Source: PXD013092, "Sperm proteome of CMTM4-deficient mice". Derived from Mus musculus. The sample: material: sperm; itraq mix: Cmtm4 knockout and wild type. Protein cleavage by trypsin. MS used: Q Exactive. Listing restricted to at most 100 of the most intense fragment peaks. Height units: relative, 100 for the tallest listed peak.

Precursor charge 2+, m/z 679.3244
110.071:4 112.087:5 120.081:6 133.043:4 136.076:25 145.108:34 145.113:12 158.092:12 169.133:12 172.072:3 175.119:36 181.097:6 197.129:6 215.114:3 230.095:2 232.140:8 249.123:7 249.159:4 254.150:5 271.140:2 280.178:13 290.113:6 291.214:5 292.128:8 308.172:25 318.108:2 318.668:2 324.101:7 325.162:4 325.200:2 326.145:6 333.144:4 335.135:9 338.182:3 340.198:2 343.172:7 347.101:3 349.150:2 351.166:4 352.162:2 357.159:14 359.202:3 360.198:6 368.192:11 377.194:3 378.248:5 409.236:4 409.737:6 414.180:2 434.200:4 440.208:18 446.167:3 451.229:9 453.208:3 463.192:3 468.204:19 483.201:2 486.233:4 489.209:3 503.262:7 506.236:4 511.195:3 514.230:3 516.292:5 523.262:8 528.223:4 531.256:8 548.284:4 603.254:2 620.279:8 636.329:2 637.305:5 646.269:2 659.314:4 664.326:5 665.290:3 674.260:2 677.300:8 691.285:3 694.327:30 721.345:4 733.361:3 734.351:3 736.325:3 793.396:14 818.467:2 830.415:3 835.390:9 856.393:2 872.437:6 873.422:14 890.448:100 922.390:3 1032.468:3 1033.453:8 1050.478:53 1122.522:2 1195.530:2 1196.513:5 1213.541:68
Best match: [iTRAQ4plex]-YC[Carbamidomethyl]PVGNYQGR
Confidence: 0.99
Precursor error: -1.8 ppm
Matched intensity: 67%
Protein match: Cysteine-rich secretory protein 1 (Crisp1, Q03401)
Precursor neutral mass: 1356.634 Da
Cleavage: one end was not made by the enzyme
Fragment ions: 175.119 y1; 232.140 y2; 360.198 y3; 523.262 y4; 637.305 y5; 694.327 y6; 793.396 y7; 890.448 y8; 1050.478 y9; 308.172 b1; 468.204 b2; 664.326 b4; 721.345 b5; 835.390 b6; 158.092 y1-NH3; 215.114 y2-NH3; 343.172 y3-NH3; 506.236 y4-NH3; 620.279 y5-NH3; 677.300 y6-NH3; 873.422 y8-NH3; 1033.453 y9-NH3; 280.178 a1; 440.208 a2; 636.329 a4; 169.133 internal PV-CO; 172.072 internal GN; 197.129 internal PV; 254.150 internal PVG; 271.140 internal VGN; 292.128 internal YQ; 335.135 internal GNY; 349.150 internal YQG; 357.159 internal C[Carbamidomethyl]PV; 368.192 internal PVGN; 414.180 internal C[Carbamidomethyl]PVG; 434.200 internal VGNY; 463.192 internal GNYQ; 531.256 internal PVGNY; 659.314 internal PVGNYQ; 112.087 imm. R-NH3; 133.043 imm. C(cam); 136.076 imm. Y; 145.108 cleaved tag